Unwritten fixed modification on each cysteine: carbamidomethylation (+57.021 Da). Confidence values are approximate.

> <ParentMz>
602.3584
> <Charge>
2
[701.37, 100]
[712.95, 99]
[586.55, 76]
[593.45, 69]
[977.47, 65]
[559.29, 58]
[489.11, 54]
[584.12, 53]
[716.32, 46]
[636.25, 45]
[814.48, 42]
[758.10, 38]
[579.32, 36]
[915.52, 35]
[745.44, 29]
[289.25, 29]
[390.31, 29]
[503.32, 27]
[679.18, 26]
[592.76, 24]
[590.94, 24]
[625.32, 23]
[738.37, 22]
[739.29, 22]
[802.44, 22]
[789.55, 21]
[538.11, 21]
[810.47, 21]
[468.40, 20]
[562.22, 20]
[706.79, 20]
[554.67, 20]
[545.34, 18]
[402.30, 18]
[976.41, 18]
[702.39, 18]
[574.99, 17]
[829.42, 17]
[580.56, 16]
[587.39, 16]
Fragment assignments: 289.25 is y3, 402.30 is y4, 701.37 is y7, 814.48 is y8, 977.47 is y9, 390.31 is b3, 503.32 is b4, 802.44 is b7, 915.52 is b8, 593.45 is precursor-H2O(2+), 702.39 is y7 iso1
Hits:
  LLYIGELLGGR, probability 99%
Mods: none
Chemical formula: C56H94N14O15
Monoisotopic mass: 1202.7023 Da
Error: -0.1 ppm
Matched intensity: 33%
Bonds covered: 5 of 10
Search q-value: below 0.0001
Protein match: alpha-1,2-Mannosidase (A0A8W8L992)
Observed mass: 1202.702 Da

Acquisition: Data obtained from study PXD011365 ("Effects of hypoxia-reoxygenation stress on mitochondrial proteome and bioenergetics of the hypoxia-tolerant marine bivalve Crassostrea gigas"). Taxon: Magallana gigas. Experimental condition: material: gill mitochondria; extract: phosphoprotein-enriched mitochondrial proteins. Digestion: trypsin. Fragment tolerance: 0.5 m/z.